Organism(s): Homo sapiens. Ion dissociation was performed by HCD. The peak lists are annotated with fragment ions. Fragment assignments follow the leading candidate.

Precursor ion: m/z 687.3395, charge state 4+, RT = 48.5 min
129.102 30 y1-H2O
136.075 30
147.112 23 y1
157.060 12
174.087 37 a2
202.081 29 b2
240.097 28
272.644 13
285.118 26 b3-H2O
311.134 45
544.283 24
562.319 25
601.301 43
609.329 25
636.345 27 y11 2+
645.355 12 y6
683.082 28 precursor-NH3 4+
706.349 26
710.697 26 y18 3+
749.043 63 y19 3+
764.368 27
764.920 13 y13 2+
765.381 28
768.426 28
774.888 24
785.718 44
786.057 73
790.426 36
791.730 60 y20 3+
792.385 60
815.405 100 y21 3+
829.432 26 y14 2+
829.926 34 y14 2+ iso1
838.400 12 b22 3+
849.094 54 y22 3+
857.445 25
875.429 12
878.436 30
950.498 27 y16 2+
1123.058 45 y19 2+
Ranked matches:
1) NSTAQDTEELEKEIREDLPVNTSK [99%]
Modified residues: none
Theoretical neutral mass: 2745.3305 Da
Cleavages seen: 12 of 23
Source protein: Protein LYRIC (MTDH, Q86UE4)
Organism: Homo sapiens
Precursor neutral mass: 2745.329 Da